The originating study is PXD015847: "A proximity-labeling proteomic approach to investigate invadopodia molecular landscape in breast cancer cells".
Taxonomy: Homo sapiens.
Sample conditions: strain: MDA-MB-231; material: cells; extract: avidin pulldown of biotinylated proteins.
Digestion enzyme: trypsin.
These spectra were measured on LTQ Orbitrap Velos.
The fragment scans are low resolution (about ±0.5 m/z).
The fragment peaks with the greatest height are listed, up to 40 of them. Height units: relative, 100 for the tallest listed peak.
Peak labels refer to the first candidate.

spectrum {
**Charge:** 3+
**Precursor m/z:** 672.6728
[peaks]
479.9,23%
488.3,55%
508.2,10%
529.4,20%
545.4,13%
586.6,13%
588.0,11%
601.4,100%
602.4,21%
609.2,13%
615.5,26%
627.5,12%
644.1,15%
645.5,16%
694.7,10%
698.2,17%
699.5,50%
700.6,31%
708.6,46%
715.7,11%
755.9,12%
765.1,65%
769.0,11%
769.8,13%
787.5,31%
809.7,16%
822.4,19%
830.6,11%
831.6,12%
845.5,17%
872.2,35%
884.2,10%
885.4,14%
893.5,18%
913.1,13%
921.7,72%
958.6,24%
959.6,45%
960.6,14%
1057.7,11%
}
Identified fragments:
  488.3 y(4)
  601.4 y(5) +L
  787.5 y(7) +SV
  959.6 y(8) +D[Carbamidomethyl]
  586.6 y(10)²⁺ +LV
  645.5 b(6)
  845.5 b(8) +AE
  958.6 b(9) +L
  479.9 b(9)²⁺
  1057.7 b(10) +V
  529.4 b(10)²⁺
  615.5 b(11)²⁺ +D[Carbamidomethyl]
  708.6 b(13)²⁺ +SV
  765.1 b(14)²⁺ +L
  822.4 b(15)²⁺ +D
  872.2 b(16)²⁺ +V
  921.7 b(17)²⁺ +V
  699.5 b(13)-H2O²⁺
  602.4 y(5) isotope
  960.6 y(8) isotope
Likeliest peptide: GHYTEGAELVD[Carbamidomethyl]SVLDVVR
Conf.: 85%
Elemental formula: C87H138N24O31
Precursor mass error: +0.3 ppm
Matched intensity: 72%
Observed mass: 2014.997 Da